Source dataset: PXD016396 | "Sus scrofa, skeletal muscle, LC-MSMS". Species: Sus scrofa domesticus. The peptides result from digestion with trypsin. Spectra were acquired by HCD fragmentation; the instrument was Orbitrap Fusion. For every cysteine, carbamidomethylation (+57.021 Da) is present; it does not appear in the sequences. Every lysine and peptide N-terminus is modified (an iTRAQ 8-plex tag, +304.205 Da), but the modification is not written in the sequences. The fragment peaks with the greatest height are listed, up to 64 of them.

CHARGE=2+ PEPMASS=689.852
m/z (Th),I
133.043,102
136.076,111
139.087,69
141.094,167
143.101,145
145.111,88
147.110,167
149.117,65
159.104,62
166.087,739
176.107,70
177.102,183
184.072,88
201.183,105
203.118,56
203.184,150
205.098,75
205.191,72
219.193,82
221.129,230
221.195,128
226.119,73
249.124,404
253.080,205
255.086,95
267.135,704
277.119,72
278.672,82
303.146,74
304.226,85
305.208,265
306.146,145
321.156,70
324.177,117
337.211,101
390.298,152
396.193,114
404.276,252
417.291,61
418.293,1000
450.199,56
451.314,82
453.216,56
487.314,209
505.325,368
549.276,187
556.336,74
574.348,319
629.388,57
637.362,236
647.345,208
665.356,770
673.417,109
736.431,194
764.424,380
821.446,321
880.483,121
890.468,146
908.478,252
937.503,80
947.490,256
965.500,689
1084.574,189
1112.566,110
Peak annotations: 133.043 C(cam) immonium; 166.087 y1; 177.102 int(GF-CO); 205.098 int(GF); 249.124 y2-H2O; 267.135 y2; 306.146 int(GFT); 390.298 a1; 396.193 y3-H2O; 418.293 b1; 453.216 y4-H2O; 487.314 b2-H2O; 505.325 b2; 637.362 a3; 647.345 b3-H2O; 665.356 b3; 736.431 a4; 764.424 b4; 821.446 b5; 880.483 a6; 890.468 b6-H2O; 908.478 b6; 937.503 a7; 947.490 b7-H2O; 965.500 b7; 1084.574 a8; 1112.566 b8
Suggested sequence: LSCVGSGFTF (0.99)
Share of listed intensity explained: 66%
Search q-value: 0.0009
Measured neutral mass: 1377.689 Da
Cleavage: one end was not made by the enzyme